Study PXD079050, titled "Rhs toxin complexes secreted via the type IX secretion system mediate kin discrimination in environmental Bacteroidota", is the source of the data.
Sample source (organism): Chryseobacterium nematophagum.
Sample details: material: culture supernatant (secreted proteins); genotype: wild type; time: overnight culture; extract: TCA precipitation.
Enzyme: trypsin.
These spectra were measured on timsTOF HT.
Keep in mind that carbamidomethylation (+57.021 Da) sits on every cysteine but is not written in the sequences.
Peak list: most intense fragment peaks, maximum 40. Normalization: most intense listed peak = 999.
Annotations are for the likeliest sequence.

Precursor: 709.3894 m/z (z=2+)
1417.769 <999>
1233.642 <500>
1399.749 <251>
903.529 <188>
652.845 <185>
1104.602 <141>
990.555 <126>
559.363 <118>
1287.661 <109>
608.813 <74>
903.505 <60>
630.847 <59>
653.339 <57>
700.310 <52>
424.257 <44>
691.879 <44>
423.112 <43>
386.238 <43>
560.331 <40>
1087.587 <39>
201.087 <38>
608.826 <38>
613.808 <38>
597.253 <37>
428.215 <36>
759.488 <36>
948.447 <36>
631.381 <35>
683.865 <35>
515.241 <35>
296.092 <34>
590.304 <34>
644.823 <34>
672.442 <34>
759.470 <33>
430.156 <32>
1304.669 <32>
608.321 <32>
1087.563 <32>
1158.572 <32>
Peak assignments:
internal-AE	201.09
b(4)	428.22
b(5)	515.24
y(5)	559.36
y(12)-H2O++	608.32
y(12)-NH3++	608.81
y(12)-H2O++ iso1	608.83
y(13)++	652.85
y(6)	672.44
y(7)	759.47
y(9)	903.53
y(10)	990.56
y(11)-NH3	1087.56
y(11)	1104.60
y(12)	1233.64
y(13)-NH3	1287.66
y(13)	1304.67
p	1417.77
Rank 1: IAENSGSSLGNLKK (secure)
Molecular formula: C59H104N18O22
Monoisotopic mass: 1416.7573 Da
Precursor error: +4.9 ppm
Share of listed intensity explained: 71%
Order taken from the database: G6-S7, G10-K14